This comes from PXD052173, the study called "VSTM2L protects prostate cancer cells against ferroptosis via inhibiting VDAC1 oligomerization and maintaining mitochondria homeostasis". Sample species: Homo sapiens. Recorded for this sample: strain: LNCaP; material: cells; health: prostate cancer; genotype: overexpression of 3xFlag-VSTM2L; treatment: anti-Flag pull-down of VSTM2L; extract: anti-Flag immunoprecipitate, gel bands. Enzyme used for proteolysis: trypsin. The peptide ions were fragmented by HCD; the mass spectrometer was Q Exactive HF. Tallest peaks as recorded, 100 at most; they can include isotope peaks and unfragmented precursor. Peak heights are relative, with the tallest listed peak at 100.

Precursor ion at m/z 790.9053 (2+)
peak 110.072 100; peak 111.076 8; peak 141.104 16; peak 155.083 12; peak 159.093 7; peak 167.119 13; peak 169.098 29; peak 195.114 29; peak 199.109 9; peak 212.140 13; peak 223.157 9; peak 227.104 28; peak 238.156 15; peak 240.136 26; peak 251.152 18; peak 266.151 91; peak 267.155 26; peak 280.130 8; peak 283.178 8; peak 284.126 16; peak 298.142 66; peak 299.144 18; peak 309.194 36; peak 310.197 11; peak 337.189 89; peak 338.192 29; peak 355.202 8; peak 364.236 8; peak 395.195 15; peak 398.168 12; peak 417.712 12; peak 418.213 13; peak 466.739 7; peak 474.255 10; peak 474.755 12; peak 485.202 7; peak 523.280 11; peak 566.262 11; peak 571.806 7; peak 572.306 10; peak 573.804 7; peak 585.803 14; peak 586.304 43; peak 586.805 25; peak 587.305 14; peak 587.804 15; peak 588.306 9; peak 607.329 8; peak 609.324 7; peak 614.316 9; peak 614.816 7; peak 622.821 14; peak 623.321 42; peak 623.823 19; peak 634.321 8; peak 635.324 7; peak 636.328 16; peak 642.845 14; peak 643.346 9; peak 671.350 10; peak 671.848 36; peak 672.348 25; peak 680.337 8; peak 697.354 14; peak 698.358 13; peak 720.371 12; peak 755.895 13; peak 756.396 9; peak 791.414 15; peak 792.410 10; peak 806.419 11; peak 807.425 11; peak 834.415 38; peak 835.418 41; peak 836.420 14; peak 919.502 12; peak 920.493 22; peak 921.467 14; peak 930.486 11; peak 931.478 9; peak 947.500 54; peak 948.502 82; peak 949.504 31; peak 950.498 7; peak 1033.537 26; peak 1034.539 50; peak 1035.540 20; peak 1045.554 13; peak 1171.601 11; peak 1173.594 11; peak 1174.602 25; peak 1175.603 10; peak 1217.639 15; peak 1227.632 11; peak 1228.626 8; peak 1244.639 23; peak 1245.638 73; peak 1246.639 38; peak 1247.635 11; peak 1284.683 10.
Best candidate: not identified